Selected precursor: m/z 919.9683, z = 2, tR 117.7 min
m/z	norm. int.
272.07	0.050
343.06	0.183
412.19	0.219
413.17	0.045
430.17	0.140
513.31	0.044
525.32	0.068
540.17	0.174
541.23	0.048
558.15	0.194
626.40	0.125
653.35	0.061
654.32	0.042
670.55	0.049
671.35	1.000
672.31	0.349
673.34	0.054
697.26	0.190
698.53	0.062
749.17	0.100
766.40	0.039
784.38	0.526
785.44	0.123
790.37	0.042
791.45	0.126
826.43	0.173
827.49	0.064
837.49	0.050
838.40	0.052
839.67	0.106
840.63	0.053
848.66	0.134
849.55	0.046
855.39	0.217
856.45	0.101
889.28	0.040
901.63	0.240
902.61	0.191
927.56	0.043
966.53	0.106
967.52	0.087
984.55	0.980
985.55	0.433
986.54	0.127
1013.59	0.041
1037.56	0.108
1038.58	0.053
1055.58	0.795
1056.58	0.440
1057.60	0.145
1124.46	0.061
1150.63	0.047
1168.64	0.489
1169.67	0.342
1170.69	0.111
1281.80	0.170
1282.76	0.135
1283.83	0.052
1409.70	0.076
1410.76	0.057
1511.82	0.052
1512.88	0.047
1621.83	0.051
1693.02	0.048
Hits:
#1 [+27.9949]-DQASQLLAGTEATLGHAK (0.85)
Mods: formylation on the N-terminus
Molecular formula: C77H127N23O29
Precursor error: +2.7 ppm
Share of listed intensity explained: 82%
Backbone bonds with an ion: 15 of 17
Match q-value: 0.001
Protein match: Laminin subunit alpha-5 (LAMA5, O15230)
Position in protein: 2259-2276
Fragment annotation: 272.07 is b(2), 343.06 is b(3), 412.19 is y(4) or b(4)-H2O, 430.17 is b(4), 525.32 is y(5), 540.17 is b(5)-H2O, 558.15 is b(5), 626.40 is y(6), 653.35 is b(6)-H2O, 671.35 is b(6), 672.31 is b(6) iso1, 697.26 is y(7), 749.17 is y(15)++, 766.40 is b(7)-H2O, 784.38 is b(7), 785.44 is b(7) iso1, 826.43 is y(8), 837.49 is b(8)-H2O, 838.40 is b(8)-NH3, 839.67 is y(17)-H2O++, 848.66 is y(17)++, 855.39 is b(8), 856.45 is b(8) iso1, 927.56 is y(9), 966.53 is y(10)-H2O, 984.55 is y(10), 985.55 is y(10) iso1, 1013.59 is b(10), 1037.56 is y(11)-H2O, 1055.58 is y(11), 1056.58 is y(11) iso1, 1124.46 is b(11)-H2O, 1150.63 is y(12)-H2O, 1168.64 is y(12), 1169.67 is y(12) iso1, 1281.80 is y(13), 1282.76 is y(13) iso1, 1621.83 is b(16), 1693.02 is b(17)

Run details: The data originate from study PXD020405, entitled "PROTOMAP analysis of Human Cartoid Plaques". organism=Homo sapiens. Conditions of this sample: material: carotid atherosclerotic plaque tissue; clinical group: carotid atherosclerosis; method: SDS-PAGE in-gel tryptic digest, label-free LC-MS/MS; fraction: gel band 1. The protease here was trypsin. The experiment used CID for fragmentation. Fragments were measured at unit resolution, so match them within 0.5 m/z.